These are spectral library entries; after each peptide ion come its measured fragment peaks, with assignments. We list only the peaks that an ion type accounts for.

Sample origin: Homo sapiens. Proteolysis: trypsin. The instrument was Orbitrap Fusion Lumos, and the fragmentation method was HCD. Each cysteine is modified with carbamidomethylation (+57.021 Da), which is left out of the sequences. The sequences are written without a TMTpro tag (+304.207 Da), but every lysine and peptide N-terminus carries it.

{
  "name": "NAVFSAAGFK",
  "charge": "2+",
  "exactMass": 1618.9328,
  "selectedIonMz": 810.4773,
  "ions": [[305.2136,86,"cleaved tag"],[419.2562,58,"b1"],[451.3194,98,"y1"],[462.3003,19,"a2"],[490.2934,100,"b2"],[561.3668,33,"a3"],[589.3618,100,"b3"],[598.3874,34,"y2"],[655.4088,65,"y3"],[726.4456,72,"y4"],[736.4301,60,"b4"],[797.4818,45,"y5"],[823.4609,48,"b5"],[876.4848,24,"b6-H2O"],[884.5132,57,"y6"],[894.4982,69,"b6"],[965.5353,69,"b7"],[1022.5587,26,"b8"],[1031.5812,80,"y7"],[1130.6486,31,"y8"],[1141.6278,17,"a9"],[1169.6256,32,"b9"]]
}
Assignment confidence: 99%

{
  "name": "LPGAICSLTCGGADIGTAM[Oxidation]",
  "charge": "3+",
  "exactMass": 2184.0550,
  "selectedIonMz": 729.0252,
  "ions": [[166.0530,46,"y1"],[173.0919,9,"y2-CH4SO"],[173.1283,3,"SL-CO internal"],[183.1123,4,"SL-H2O internal"],[201.1232,4,"SL internal"],[226.1183,3,"PGA internal"],[237.0899,27,"y2"],[248.0703,3,"CS internal"],[262.0851,6,"TC internal"],[301.1133,6,"GGAD internal"],[305.2140,4,"cleaved tag"],[338.1385,4,"y3"],[343.1438,4,"ICS-H2O internal"],[361.1536,3,"ICS internal"],[377.1488,18,"y4-H2O"],[390.3031,5,"a1"],[395.1586,8,"y4"],[418.2985,69,"b1"],[462.2014,3,"CSLT internal"],[490.2320,5,"y5-H2O"],[508.2428,9,"y5"],[572.3724,17,"b3"],[615.4140,8,"a4"],[643.4099,100,"b4"],[756.4938,53,"b5"],[916.5234,13,"b6"],[985.5455,20,"b7-H2O"],[1003.5563,10,"b7"],[1098.6353,3,"b8-H2O"],[1116.6370,6,"b8"],[1199.6699,3,"b9-H2O"],[1217.6888,5,"b9"]]
}
Assignment confidence: 99%

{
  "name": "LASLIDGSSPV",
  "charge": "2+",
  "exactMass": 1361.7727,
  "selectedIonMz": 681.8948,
  "ions": [[157.0972,7,"SP-CO internal"],[185.0922,4,"SP internal"],[215.1389,100,"y2"],[229.1183,3,"ID internal"],[302.1712,13,"y3"],[390.3041,5,"a1"],[418.2993,18,"b1"],[489.3366,10,"b2"],[558.3572,4,"b3-H2O"],[576.3680,25,"b3"],[661.4576,5,"a4"],[671.4430,9,"b4-H2O"],[689.4535,48,"b4"],[802.5374,20,"b5"],[917.5652,15,"b6"],[974.5869,8,"b7"],[1033.6234,6,"a8"],[1043.6091,6,"b8-H2O"],[1061.6172,13,"b8"],[1120.6477,5,"a9"],[1130.6442,12,"b9-H2O"],[1148.6489,6,"b9"]]
}
Assignment confidence: 99%